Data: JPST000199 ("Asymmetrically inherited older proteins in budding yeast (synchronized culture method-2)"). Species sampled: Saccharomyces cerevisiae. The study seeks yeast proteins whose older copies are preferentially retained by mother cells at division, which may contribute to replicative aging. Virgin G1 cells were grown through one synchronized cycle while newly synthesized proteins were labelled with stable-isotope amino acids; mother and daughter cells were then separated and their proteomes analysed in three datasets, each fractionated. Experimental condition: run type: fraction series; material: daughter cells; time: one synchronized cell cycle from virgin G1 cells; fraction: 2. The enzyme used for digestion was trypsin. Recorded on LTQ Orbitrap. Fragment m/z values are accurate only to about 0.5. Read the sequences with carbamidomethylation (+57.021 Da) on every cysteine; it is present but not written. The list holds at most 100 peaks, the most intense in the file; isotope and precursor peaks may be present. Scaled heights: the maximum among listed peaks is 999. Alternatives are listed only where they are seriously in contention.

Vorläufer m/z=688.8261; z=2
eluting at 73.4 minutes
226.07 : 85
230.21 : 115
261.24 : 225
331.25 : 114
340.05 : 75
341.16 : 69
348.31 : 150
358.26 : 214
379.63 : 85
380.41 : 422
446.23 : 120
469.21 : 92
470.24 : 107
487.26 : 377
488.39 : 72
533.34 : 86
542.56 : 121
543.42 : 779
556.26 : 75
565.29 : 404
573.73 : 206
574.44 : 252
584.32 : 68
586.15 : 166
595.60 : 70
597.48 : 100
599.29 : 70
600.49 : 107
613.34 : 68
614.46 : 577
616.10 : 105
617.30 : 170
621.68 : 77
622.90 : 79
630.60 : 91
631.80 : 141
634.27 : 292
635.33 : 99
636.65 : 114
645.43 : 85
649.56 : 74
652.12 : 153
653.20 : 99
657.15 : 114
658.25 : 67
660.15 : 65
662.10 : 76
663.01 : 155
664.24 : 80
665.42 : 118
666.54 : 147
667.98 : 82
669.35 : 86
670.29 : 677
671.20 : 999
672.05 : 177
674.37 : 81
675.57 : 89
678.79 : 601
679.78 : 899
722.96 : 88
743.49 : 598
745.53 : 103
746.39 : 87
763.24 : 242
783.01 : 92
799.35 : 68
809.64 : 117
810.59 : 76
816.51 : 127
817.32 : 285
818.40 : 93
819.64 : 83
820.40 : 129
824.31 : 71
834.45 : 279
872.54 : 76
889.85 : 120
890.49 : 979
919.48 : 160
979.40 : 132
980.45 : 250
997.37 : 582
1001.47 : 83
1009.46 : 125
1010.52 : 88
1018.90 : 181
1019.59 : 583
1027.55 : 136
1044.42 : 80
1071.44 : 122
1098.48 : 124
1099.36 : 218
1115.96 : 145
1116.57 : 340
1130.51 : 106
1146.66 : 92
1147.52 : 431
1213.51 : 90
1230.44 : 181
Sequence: NDQEFEAYLNK[+6.0201]
Confidence in the match: 0.99
Mods: a heavy SILAC label on K11 | Calculated mass: 1375.6351 Da | Precursor mass error: +1.8 ppm | Explained intensity: 44% | Protein: NAD-specific glutamate dehydrogenase (GDH2, P33327) | Species: Saccharomyces cerevisiae | Residues whose order the peaks leave open: N1-D2, L9-K11
Peak assignments: 230.21 = b(2), 340.05 = b(3)-18, 358.26 = b(3), 380.41 = y(3), 469.21 = b(4)-18, 470.24 = b(4)-17, 487.26 = b(4), 488.39 = b(4) 13C, 543.42 = y(4), 574.44 = y(9)^2+, 614.46 = y(5), 617.30 = b(5)-17, 622.90 = y(10)-18^2+, 634.27 = b(5), 635.33 = b(5) 13C, 679.78 = precursor-18^2+, 743.49 = y(6), 834.45 = b(7), 872.54 = y(7)-18, 890.49 = y(7), 979.40 = b(8)-18, 980.45 = b(8)-17, 997.37 = b(8), 1019.59 = y(8), 1147.52 = y(9)